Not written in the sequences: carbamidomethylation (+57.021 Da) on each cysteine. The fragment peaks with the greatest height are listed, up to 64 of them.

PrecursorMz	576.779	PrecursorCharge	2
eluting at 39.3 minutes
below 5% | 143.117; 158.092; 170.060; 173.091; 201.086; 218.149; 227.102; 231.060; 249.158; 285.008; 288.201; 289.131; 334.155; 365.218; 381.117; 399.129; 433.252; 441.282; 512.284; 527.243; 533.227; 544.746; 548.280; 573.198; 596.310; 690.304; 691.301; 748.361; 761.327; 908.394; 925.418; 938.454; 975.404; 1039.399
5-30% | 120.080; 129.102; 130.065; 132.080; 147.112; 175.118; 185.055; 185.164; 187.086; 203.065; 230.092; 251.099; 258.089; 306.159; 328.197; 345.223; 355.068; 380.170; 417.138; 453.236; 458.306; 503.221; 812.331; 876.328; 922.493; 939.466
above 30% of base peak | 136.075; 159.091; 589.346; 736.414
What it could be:
- DDWFMLGLR: 99%
PTMs: none
Formula: C53H77N13O14S
Calculated mass: 1151.5434 Da
Backbone bonds with an ion: 7 of 8
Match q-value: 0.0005
Source protein: Sex hormone-binding globulin (SHBG, P04278)
Order taken from the database: none
Marked peaks:
y1: 175.118
y2: 288.201
y3: 345.223
y4: 458.306
y5: 589.346
y6: 736.414
y7: 922.493
b2: 231.060
b3: 417.138
y1-NH3: 158.092
y3-NH3: 328.197
y4-NH3: 441.282
y7-NH3^2: 453.236
b3-H2O: 399.129
a2: 203.065
int(WF-CO): 306.159
int(WF): 334.155
imm(F): 120.080
imm(W): 159.091

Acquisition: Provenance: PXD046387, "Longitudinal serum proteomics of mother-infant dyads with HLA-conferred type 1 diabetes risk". Species sampled: Homo sapiens. Digestion enzyme: trypsin. Tandem mass spectra were obtained on Q Exactive HF by means of HCD fragmentation.